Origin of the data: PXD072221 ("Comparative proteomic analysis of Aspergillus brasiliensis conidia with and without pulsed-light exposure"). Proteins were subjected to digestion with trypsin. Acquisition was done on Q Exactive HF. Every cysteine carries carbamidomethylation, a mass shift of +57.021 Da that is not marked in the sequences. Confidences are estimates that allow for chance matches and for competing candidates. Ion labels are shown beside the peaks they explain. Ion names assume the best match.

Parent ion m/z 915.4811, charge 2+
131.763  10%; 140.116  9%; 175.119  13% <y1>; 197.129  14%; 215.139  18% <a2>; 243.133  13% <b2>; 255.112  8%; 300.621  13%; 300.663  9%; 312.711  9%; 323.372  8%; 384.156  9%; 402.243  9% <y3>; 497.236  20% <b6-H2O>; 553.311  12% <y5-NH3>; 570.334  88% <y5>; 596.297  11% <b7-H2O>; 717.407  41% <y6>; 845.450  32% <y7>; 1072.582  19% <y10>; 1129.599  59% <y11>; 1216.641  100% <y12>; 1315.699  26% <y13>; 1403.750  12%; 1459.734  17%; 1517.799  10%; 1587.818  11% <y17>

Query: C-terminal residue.
Arginine, written R.

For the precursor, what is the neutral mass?
1828.948 Da, obtained as 2 × (m/z − 1.00728).

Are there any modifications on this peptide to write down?
Nope.

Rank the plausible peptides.
ELAGGSVSGGGLQFPANLR - confident, 99%

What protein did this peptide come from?
Protein transport protein SEC24 (ASPBRDRAFT_496933, A0A1L9UNV7), residues 698 to 716.

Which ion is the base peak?
The identity of the m/z 1216.641 peak is y12: the last 12 residues (SGGGLQFPANLR), charge 1+.